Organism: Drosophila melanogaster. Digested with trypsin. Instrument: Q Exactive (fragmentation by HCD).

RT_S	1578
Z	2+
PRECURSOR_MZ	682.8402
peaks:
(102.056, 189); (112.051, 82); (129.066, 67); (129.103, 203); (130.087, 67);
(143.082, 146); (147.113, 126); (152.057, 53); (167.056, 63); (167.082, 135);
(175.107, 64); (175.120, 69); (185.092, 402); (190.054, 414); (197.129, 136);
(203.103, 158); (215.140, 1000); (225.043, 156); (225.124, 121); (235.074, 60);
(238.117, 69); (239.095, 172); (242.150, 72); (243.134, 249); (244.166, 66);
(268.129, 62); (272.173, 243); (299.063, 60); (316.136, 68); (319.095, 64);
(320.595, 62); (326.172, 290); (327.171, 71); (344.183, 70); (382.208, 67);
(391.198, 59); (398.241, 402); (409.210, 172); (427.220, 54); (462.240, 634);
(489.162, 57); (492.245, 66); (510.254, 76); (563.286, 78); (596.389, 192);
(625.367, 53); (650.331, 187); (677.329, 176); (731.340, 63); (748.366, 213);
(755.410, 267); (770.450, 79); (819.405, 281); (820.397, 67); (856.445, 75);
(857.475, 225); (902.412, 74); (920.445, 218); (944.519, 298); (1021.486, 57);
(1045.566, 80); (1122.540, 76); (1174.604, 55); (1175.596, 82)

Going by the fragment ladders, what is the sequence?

The precursor's neutral mass is 1363.666 Da, given m/z 682.8402 and charge 2+.

Here is the y series, read from the C-terminus and starting from water plus a proton (19.018):
y1 147.113: +128.095 = K
y? 462.240: +315.127 = a gap that may be E + W (this step gives no order)
y? 563.286: +101.046 = T
y? 677.329: +114.043 = N
y? 748.366: +71.037 = A
y? 819.405: +71.039 = A
y? 920.445: +101.040 = T
y? 1021.486: +101.041 = T
y? 1122.540: +101.054 = T
Beyond the last y ion, up to the whole peptide (MH+): 242.13 = a gap that may be E + L/I, or K + N (this step gives no order)

Reading from the N-terminal end, the b series starts at a proton (1.007):
b2 243.134: +242.127 = a gap that may be E + L/I, or K + N (this step gives no order)
b3 344.183: +101.049 = T

These steps get as far as [242.127 Da]TTTAANT[315.127 Da]K, leaving the gaps open.

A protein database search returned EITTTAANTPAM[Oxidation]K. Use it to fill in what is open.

242.127 = EI (calculated 242.127)
315.127 = PAM[Oxidation] (calculated 315.125)
Calculated mass 1363.665 Da; observed 1363.666 Da.

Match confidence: 99%
Peak assignments: 102.056 a1, 129.103 y1-H2O, 130.087 y1-NH3, 143.082 internal-AA, 147.113 y1, 175.107 internal-TT-CO, 185.092 internal-TT-H2O, 203.103 internal-TT, 215.140 a2, 225.124 b2-H2O, 243.134 b2, 326.172 b3-H2O, 344.183 b3, 398.241 y4-CH4SO, 427.220 b4-H2O, 462.240 y4, 563.286 y5, 677.329 y6, 731.340 y7-NH3, 748.366 y7, 755.410 y8-CH4SO, 819.405 y8, 920.445 y9, 1021.486 y10, 1122.540 y11